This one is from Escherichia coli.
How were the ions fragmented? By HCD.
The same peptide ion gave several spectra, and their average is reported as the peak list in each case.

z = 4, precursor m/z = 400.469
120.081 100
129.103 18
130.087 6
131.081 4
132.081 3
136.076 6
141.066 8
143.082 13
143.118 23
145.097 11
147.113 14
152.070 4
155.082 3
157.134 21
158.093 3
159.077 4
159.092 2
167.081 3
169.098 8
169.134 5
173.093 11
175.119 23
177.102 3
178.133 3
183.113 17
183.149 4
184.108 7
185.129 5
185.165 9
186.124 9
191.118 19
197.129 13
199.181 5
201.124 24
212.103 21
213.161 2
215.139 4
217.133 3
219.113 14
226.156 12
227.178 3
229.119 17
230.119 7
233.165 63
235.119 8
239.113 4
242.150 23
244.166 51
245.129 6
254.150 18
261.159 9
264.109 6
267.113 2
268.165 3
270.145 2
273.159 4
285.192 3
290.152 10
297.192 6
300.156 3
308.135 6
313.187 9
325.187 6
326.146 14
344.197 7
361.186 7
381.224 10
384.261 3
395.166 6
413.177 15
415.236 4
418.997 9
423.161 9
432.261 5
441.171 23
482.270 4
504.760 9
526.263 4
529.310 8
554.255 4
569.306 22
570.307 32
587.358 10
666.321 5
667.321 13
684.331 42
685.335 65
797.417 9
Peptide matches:
1) AAVAFLGTAIDSTHPK, 99%
Mods: none
Explained intensity: 43%
Bonds covered: 12 of 15
Residues the ladder does not order: L6-T8
Fragment annotation:
120.081 → F immonium
129.103 → y1-H2O
130.087 → y1-NH3
143.082 → b2
147.113 → y1
191.118 → y3 2+
226.156 → y2-H2O
242.150 → b3
244.166 → y2
285.192 → a4
290.152 → y8 3+
300.156 → int(AID)
308.135 → int(STH-H2O)
313.187 → b4
326.146 → int(STH)
381.224 → y3
441.171 → int(DSTH)
482.270 → y4
504.760 → y10-H2O 2+
569.306 → y5
570.307 → y11 2+
666.321 → y6-H2O
684.331 → y6
797.417 → y7